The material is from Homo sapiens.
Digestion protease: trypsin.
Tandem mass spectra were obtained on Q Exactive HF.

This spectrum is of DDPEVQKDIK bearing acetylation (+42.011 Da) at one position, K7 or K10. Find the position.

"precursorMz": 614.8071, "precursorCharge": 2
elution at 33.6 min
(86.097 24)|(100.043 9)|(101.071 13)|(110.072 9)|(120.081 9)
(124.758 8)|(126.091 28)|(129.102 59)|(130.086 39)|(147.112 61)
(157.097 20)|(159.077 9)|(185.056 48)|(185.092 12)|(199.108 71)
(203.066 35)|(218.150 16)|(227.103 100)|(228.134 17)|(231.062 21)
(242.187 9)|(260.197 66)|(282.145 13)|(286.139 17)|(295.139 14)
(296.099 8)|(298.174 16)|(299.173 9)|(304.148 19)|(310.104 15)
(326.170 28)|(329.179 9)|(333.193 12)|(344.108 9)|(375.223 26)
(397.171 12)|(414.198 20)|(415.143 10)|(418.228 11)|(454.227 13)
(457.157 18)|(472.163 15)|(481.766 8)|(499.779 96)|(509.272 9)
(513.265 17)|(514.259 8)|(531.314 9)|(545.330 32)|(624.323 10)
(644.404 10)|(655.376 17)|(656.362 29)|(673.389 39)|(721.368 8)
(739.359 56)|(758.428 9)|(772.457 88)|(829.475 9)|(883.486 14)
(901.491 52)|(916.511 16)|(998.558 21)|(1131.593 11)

The peptide is DDPEVQK[Acetyl]DIK, with the modification on K7. The site that agrees with y1 at 147.112, y2 at 260.197 and y3 at 375.223 is K7 and not K10.

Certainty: confident
Peak assignments: immonium L/I 86.097 | immonium Q 101.071 | immonium K(ac)-NH3 126.091 | y1-H2O 129.102 | y1-NH3 130.086 | y1 147.112 | int PE-CO 199.108 | a2 203.066 | int PE 227.103 | int VQ 228.134 | b2 231.062 | y2-H2O 242.187 | y2 260.197 | int K[Acetyl]D 286.139 | int QK[Acetyl] 299.173 | b3-H2O 310.104 | int PEV 326.170 | y3 375.223 | int QK[Acetyl]D 414.198 | int PEVQ 454.227 | b4 457.157 | y8(2+) 499.779 | int VQK[Acetyl]D 513.265 | y4 545.330 | y5-H2O 655.376 | y5-NH3 656.362 | y5 673.389 | int PEVQK[Acetyl]D 739.359 | y6 772.457 | y7-H2O 883.486 | y7 901.491 | y8 998.558